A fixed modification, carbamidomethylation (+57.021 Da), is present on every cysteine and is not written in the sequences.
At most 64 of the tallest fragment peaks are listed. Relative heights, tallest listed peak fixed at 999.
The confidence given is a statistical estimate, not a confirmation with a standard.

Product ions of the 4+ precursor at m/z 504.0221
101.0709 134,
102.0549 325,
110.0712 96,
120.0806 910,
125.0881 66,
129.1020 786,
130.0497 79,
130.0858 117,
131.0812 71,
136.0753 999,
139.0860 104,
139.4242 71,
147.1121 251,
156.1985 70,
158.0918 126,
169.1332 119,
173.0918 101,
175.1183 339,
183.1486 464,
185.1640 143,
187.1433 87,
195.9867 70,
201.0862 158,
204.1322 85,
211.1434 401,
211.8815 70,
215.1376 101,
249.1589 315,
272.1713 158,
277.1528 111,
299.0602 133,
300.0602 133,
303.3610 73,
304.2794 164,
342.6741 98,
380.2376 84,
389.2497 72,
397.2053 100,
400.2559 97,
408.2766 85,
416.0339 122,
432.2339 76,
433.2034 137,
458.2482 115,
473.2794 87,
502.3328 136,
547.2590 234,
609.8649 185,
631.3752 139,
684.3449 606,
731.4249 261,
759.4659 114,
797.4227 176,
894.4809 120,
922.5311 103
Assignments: {"y1 +R": 175.1183, "y3 +LT": 389.2497, "y4 +I": 502.3328, "y5 +E": 631.3752, "y6 +K": 759.4659, "y6 2+": 380.2376, "y7 +Y": 922.5311, "a1": 101.0709, "a2": 158.0918, "Imm-E": 102.0549, "Imm-Y": 136.0753}
Proposed peptide: QGKYAEAETLYKEILTR
Estimated confidence: probable
Modifications: none
Calculated mass: 2012.0579 Da
Precursor mass error: +0.7 ppm
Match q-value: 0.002
Protein: Kinesin light chain 4 (KLC4, Q9NSK0)
Taxon: Homo sapiens
Precursor neutral mass: 2012.059 Da

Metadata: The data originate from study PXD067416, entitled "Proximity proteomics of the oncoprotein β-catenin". Species of origin: Homo sapiens. Peptides were generated by digestion with trypsin. Fragmentation: HCD; instrument: LTQ Orbitrap Velos.